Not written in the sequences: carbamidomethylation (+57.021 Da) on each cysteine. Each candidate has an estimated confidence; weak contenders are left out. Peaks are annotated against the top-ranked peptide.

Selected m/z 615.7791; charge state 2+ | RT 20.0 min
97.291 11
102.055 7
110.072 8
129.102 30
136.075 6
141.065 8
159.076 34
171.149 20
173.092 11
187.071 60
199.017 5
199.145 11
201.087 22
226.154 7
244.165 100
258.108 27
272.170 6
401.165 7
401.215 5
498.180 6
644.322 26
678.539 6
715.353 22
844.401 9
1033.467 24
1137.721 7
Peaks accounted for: 102.055 = imm(E), 129.102 = y_1-H2O, 159.076 = a_2, 173.092 = internal EA-CO, 187.071 = b_2, 201.087 = internal EA, 226.154 = y_2-H2O, 244.165 = y_2, 258.108 = b_3, 401.165 = internal AEEA, 498.180 = b_5-H2O, 644.322 = y_6, 715.353 = y_7, 844.401 = y_8
Peptide matches:
- GEAEEAGEVDPK, 99%
Monoisotopic mass: 1229.5412 Da
Precursor error: +2.0 ppm
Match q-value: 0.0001
Organism: Toxoplasma gondii
Order taken from the database: G1-E2, G7-D10, P11-K12

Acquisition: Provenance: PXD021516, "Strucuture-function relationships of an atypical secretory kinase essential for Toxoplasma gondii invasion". The biological source of the sample is Toxoplasma gondii GT1. RON4 immunoprecipitate run into SDS-PAGE gel, in-gel trypsin digestion, nanoLC (Easy nLC 1000, C18) on Q Exactive Plus Orbitrap. Enzymatic digestion was performed using trypsin. The data come from Q Exactive Plus.